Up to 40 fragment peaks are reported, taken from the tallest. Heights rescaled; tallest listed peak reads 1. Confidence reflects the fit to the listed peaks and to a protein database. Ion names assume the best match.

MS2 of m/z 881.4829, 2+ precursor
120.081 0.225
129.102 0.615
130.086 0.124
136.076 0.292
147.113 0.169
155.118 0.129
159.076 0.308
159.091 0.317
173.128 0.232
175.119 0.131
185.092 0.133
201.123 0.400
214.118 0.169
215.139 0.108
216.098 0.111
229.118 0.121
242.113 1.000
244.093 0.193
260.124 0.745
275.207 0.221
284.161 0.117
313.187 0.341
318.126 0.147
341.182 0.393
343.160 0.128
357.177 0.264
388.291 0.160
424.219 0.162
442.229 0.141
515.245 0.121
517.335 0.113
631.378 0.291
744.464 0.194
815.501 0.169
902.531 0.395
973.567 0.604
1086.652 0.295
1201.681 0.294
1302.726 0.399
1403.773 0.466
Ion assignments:
mz,ion
147.113,y1
275.207,y2
388.291,y3
517.335,y4
631.378,y5
744.464,y6
815.501,y7
902.531,y8
973.567,y9
1086.652,y10
1201.681,y11
1302.726,y12
1403.773,y13
159.076,b2
260.124,b3
129.102,y1-18
130.086,y1-17
242.113,b3-18
341.182,b4-18
442.229,b5-18
173.128,int TV-28
201.123,int TV
216.098,int NE-28
229.118,int DI
244.093,int NE
357.177,int INE
Interpretation: TGTVTTDIASAINELKK (confidence 0.99)
Mods: none | Explained intensity: 77% | Backbone bonds with an ion: 15 of 16 | Protein: Large ribosomal subunit protein uL1 (rplA, Q73JJ4) | Location: 138-154 | Observed mass: 1760.951 Da | Order not fixed by the main ion series: T1-G2

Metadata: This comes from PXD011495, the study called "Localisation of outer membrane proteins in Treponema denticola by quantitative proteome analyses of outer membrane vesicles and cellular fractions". The sample material stems from Treponema denticola ATCC 35405. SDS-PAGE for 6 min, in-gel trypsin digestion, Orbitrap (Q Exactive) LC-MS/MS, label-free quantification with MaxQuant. The sample: strain: ATCC 35405. The protease here was trypsin. Spectra were acquired on Q Exactive.